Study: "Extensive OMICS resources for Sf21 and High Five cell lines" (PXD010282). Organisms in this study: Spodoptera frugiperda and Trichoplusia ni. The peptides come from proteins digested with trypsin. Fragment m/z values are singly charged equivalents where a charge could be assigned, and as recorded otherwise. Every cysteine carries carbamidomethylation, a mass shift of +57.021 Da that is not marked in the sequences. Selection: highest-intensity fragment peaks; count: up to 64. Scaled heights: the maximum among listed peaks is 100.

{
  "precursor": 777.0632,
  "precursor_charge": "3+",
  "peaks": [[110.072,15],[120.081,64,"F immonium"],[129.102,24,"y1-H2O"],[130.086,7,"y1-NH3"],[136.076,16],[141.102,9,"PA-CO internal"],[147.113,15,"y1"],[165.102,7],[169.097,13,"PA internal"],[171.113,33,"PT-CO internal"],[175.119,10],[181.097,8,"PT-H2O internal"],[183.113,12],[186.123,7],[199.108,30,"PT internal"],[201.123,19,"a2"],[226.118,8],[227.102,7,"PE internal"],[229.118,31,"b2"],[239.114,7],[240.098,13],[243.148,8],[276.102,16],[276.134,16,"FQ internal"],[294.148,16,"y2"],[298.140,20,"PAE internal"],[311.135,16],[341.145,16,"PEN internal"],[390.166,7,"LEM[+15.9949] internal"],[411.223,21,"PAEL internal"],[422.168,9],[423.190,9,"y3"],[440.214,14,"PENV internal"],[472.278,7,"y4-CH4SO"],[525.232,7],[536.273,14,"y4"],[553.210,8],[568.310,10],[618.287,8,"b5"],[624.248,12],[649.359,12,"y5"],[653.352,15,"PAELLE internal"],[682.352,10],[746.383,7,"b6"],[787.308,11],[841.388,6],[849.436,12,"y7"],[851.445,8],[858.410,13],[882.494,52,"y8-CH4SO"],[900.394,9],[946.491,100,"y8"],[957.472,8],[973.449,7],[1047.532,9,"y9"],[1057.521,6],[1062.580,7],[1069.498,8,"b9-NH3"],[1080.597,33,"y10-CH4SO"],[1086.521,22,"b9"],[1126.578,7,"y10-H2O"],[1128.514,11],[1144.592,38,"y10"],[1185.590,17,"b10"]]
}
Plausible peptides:
- IDFQNKPENVPTPAELLEM[+15.9949]K	0.99
Molecular formula: C103H165N25O34S | Monoisotopic mass: 2328.1671 Da | Share of listed intensity explained: 73% | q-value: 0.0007 | Precursor neutral mass: 2328.168 Da